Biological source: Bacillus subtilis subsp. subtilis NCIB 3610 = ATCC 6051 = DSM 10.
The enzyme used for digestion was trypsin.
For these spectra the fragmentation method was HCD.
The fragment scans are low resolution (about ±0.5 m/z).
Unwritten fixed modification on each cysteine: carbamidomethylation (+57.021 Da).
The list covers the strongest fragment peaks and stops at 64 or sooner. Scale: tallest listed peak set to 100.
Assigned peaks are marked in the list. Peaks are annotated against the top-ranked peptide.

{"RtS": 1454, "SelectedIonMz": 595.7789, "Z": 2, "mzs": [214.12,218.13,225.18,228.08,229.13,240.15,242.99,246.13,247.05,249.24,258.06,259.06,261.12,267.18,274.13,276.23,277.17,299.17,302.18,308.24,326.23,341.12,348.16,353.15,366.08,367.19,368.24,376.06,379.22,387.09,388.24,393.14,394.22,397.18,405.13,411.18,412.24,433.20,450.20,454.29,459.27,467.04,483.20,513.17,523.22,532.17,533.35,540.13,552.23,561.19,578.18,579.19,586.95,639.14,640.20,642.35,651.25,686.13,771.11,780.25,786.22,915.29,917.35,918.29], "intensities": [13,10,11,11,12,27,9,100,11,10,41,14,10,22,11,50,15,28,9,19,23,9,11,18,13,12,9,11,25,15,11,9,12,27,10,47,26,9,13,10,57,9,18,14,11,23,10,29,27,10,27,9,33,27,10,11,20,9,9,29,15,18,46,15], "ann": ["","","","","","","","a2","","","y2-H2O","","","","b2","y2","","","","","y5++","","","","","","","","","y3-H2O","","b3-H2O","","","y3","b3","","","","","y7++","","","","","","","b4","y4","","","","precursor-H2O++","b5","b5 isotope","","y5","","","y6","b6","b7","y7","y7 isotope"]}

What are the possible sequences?
CIHEVFEEK, high